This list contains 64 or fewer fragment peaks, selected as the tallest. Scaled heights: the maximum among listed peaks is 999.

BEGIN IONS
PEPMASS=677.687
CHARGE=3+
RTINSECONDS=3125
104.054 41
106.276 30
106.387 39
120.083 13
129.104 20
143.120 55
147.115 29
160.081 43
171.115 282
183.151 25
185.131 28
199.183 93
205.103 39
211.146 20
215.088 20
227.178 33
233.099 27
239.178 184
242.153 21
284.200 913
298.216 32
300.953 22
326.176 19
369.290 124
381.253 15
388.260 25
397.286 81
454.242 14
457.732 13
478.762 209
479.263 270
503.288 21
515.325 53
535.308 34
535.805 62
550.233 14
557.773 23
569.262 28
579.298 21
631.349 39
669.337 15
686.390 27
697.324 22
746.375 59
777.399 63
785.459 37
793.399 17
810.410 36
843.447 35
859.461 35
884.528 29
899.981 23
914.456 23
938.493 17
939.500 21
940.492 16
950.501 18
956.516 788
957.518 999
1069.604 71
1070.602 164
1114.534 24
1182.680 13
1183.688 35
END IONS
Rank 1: MTLTNTHFEINDVPSLAK (90%)
Modifications: none
Formula: C89H143N23O29S
Monoisotopic mass: 2030.0143 Da
Intensity explained: 6%
Bonds covered: 5 of 17
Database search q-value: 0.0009
Neutral mass: 2030.039 Da
Ion assignments: 104.054 [immonium M], 120.083 [immonium F], 129.104 [y1-H2O+], 147.115 [y1+], 205.103 [a2+], 215.088 [b2-H2O+], 233.099 [b2+], 515.325 [y5+], 843.447 [y15++], 899.981 [y16++], 950.501 [y17++]

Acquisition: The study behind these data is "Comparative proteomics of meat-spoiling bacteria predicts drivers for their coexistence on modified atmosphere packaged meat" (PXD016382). Conditions of this sample: material: bacterial cells; medium: meat simulation medium; time: exponential growth phase. The enzyme used for digestion was trypsin. Mass spectrometer: Q Exactive HF-X. Fragmentation method: HCD.